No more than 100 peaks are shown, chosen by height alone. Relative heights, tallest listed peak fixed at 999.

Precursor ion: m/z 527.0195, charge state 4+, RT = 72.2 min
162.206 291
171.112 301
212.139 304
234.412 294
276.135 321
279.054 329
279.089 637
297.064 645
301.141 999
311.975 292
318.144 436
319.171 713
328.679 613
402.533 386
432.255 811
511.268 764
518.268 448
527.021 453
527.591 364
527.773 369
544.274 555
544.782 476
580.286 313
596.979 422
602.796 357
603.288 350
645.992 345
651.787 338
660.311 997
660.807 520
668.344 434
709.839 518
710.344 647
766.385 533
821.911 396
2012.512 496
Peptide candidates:
1. AVM(ox)KQLVDNYRDSHLGSR - very high, 99%
Modified residues: oxidation on M3
Molecular formula: C88H145N29O29S
Theoretical neutral mass: 2104.0484 Da
Error: +0.2 ppm
Explained intensity: 50%
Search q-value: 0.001
Order not fixed by the main ion series: A1-V2, K4-Q5, N9-D12, S13-H14, G16-R18
Ion assignments:
319.171: y3
432.255: y4
328.679: y6²⁺
602.796: y10²⁺
660.311: y11²⁺
709.839: y12²⁺
766.385: y13²⁺
511.268: y13³⁺
171.112: b2
318.144: b3
651.787: y11-NH3²⁺
821.911: y14-NH3²⁺
527.021: precursor⁴⁺
276.135: internal-M(ox)K
660.807: y11²⁺ isotope
710.344: y12²⁺ isotope

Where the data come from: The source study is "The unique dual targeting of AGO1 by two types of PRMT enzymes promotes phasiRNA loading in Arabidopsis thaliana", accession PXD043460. The specimen is from Arabidopsis thaliana. The sample: extract: in-gel trypsin digest. Digestion protease: trypsin. The instrument in this experiment was Q Exactive.